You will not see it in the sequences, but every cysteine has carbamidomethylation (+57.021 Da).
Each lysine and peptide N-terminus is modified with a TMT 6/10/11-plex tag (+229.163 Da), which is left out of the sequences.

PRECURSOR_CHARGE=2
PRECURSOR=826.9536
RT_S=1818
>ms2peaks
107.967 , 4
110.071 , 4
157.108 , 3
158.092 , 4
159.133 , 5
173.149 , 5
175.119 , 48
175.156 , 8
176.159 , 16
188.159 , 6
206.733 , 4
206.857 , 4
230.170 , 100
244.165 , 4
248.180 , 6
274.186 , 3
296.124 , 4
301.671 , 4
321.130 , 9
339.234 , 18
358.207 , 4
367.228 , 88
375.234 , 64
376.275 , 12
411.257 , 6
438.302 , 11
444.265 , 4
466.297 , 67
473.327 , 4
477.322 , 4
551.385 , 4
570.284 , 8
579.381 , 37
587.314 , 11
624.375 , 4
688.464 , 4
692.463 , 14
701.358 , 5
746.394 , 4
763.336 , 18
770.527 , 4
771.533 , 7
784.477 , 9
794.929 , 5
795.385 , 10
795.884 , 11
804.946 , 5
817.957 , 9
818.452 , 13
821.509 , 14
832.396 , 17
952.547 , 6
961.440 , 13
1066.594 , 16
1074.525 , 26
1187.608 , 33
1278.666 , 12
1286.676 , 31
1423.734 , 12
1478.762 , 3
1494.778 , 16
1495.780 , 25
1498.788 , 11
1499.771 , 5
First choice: HVIIEMNPDTVR - secure
Mods: only the fixed ones
Formula: C69[13C]4H122N19[15N]O21S
Calculated mass: 1651.8919 Da
Intensity explained: 70%
Bonds covered: 10 of 11
What each peak is: {"110.071": "immonium H", "157.108": "y1-18", "158.092": "y1-17", "175.119": "y1", "230.170": "tag ion", "274.186": "y2", "339.234": "a1", "358.207": "y3-17", "367.228": "b1", "375.234": "y3", "438.302": "a2", "466.297": "b2", "551.385": "a3", "570.284": "y5-17", "579.381": "b3", "587.314": "y5", "692.463": "b4", "701.358": "y6", "821.509": "b5", "832.396": "y7", "952.547": "b6", "961.440": "y8", "1066.594": "b7", "1074.525": "y9", "1187.608": "y10", "1278.666": "b9", "1286.676": "y11"}

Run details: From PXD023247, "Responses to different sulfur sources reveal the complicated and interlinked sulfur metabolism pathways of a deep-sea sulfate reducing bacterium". Sample species: Oceanidesulfovibrio marinus. Peptides were produced with trypsin as the protease. Acquisition details: instrument Q Exactive Plus, fragmentation HCD.